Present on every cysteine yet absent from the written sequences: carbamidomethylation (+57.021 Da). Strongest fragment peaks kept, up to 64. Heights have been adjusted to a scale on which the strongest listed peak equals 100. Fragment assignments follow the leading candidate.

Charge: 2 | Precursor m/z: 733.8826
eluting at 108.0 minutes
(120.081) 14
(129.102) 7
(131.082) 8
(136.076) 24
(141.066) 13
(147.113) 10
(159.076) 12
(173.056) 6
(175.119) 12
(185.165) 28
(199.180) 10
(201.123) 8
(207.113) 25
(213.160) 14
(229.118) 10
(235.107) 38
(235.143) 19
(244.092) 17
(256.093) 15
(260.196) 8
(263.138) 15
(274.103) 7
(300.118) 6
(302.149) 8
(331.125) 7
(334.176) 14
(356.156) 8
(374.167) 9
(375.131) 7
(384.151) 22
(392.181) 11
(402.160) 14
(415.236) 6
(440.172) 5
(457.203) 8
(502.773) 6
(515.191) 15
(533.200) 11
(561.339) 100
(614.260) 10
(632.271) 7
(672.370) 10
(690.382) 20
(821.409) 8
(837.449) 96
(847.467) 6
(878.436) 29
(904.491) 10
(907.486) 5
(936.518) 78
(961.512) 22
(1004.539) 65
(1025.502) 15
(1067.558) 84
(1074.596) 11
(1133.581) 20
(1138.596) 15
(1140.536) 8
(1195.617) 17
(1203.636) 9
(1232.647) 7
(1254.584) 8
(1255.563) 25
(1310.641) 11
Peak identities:
175.119	y(1) +R
907.486	y(7)
1004.539	y(8) +P
502.773	y(8)^2
1133.581	y(9) +E
1232.647	y(10) +V
235.107	b(2) +SF
334.176	b(3) +V
207.113	a(2)
120.081	Imm-F
First choice: SFVEPTEFIIER 0.90
Modified residues: none; Molecular formula: C68H103N15O21; Calculated monoisotopic mass: 1465.7453 Da; Intensity explained: 18%; Measured neutral mass: 1465.751 Da; Residues the ladder does not order: S1-F2, T6-E11
Looks chimeric with: GTDGAMVFEPGFLK [z=2] - y(1) 147.113, b(2) 159.076, y(2) 260.196, b(3) 274.103, b(4) 331.125, b(5) 402.160, b(6) 533.200, y(5) 561.339, b(7) 632.271, y(6) 690.382, y(7) 837.449, y(8) 936.518, y(9) 1067.558, y(10) 1138.596, y(11) 1195.617, y(12) 1310.641

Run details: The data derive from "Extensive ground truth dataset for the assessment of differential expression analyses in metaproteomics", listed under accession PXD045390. Protease for the digest: trypsin. Note that the data were acquired on Orbitrap Exploris 480 with HCD fragmentation.